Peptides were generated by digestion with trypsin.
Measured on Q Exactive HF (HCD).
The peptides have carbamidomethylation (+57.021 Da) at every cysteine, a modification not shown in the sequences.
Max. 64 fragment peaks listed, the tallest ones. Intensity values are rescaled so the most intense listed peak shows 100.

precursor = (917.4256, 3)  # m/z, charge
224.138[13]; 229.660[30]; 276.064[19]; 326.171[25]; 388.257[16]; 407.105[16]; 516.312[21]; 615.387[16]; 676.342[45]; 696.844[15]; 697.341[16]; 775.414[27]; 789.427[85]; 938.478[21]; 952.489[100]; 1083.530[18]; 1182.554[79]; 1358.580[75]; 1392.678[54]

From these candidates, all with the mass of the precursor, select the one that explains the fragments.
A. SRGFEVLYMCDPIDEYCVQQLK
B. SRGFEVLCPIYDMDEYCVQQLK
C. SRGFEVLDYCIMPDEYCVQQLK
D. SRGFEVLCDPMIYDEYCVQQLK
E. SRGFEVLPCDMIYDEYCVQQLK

Which one? A, SRGFEVLYMCDPIDEYCVQQLK.

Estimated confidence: firm, 99%
Fragment assignments: internal CD (276.064), internal DPI (326.171), y3 (388.257), internal MCD (407.105), y4 (516.312), y5 (615.387), b6 (676.342), y11++ (696.844), y11++ isotope (697.341), y6 (775.414), b7 (789.427), y7 (938.478), b8 (952.489), b9 (1083.530), y9 (1182.554), b11 (1358.580), y11 (1392.678)